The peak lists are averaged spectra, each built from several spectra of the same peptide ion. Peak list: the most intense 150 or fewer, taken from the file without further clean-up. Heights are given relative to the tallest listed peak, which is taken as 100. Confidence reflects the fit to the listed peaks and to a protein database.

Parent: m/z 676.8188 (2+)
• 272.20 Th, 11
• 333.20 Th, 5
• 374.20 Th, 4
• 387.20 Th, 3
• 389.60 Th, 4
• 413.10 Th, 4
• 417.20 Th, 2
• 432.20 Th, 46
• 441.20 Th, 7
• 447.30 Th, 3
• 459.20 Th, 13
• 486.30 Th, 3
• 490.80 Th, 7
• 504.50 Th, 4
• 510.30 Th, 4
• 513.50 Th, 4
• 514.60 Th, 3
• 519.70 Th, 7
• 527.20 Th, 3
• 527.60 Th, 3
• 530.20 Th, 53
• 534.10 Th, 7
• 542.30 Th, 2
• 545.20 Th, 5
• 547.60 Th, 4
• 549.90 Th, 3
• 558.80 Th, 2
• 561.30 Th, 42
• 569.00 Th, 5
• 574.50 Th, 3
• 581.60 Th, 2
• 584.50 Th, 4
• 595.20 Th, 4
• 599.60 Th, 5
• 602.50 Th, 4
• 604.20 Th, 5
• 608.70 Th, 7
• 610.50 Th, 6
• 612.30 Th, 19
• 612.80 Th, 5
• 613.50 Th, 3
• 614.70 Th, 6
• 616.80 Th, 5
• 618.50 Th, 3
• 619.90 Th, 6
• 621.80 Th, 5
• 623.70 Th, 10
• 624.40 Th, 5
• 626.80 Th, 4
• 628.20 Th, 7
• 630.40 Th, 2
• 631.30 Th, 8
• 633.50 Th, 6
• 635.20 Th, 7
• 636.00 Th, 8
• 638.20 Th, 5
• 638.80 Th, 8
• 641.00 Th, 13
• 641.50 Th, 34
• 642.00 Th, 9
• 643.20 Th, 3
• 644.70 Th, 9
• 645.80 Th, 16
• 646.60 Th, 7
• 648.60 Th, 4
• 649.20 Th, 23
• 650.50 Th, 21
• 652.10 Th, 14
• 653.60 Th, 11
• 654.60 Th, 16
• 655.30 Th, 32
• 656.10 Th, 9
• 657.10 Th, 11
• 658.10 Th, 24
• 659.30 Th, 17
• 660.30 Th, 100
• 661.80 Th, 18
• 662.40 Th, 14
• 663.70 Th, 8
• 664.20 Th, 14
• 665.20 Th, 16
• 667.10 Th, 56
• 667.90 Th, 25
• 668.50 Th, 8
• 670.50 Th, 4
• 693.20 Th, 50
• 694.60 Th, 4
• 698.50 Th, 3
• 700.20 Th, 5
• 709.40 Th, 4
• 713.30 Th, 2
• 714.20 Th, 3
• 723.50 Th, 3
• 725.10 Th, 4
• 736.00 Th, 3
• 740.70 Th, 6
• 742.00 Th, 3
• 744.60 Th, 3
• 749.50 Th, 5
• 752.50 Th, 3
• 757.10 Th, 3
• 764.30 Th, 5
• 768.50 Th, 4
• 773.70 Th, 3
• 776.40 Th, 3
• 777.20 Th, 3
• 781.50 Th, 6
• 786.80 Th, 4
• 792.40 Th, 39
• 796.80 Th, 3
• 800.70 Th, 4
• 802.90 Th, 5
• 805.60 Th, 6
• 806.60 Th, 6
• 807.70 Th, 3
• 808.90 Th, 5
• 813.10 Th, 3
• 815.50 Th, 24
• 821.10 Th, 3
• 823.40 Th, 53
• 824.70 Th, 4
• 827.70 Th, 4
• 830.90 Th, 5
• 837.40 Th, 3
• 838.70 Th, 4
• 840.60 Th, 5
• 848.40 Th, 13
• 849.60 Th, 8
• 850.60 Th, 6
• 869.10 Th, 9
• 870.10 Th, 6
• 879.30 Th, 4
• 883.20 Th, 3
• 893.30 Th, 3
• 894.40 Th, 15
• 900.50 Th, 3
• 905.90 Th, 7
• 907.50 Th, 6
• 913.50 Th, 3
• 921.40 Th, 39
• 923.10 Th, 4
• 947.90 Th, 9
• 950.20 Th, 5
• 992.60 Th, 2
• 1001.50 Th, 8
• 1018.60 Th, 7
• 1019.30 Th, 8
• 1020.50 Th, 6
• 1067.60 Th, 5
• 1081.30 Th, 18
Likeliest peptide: Q[-17.0265]FSLAYVEC[+57.0215]PR (99%)
Mods: cyclisation to pyroglutamate on Q1 and carbamidomethylation on C9; Matched intensity: 32%; Protein match: Staphylococcal nuclease domain-containing protein 1 (snd1, Q9Y7U7); Protein positions: 33-43; Organism: Schizosaccharomyces pombe; Order not shown by the fragments: Q1-L4, P10-R11
What each peak is: 272.20 is y2 | 432.20 is y3 | 561.30 is y4 | 660.30 is y5 | 823.40 is y6 | 894.40 is y7 | 459.20 is b4 | 530.20 is b5 | 693.20 is b6 | 792.40 is b7 | 921.40 is b8 | 441.20 is b4-H2O

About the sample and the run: The biological material was derived from Schizosaccharomyces pombe. The fragments were produced by CID. Fragment masses are of low resolution, good to about 0.5 m/z.